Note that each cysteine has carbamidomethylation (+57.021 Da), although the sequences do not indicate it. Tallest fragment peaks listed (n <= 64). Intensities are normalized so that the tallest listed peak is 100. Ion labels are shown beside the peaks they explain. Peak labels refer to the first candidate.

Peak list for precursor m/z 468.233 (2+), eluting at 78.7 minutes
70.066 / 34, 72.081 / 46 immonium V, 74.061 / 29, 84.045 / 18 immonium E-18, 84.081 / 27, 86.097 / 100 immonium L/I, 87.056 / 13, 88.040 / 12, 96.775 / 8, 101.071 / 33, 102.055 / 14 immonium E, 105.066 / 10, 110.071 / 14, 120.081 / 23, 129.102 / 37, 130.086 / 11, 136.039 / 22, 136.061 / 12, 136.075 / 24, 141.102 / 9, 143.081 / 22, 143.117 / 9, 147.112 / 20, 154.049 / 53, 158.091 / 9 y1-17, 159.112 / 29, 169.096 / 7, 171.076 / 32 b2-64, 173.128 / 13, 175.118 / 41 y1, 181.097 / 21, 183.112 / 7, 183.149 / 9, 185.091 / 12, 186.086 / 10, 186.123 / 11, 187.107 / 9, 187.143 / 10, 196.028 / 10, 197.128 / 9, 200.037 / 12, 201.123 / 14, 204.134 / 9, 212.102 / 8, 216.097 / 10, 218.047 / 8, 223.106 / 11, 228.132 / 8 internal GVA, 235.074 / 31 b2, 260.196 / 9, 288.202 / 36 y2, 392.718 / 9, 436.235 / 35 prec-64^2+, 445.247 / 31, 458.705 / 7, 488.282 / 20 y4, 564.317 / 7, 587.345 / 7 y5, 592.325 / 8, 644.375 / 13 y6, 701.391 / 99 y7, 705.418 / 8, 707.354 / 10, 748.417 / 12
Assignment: SM[+15.9949]GGVAELR 99%
Formula: C37H66N12O14S | Intensity explained: 40% | Bonds covered: 6 of 8 | Measured neutral mass: 934.451 Da

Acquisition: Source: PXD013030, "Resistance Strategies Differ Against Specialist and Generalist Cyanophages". Recorded for this sample: organism: Synechococcus; treatment: cyanophage infection. Peptides were produced with trypsin as the protease. Which instrument and fragmentation? Q Exactive and HCD.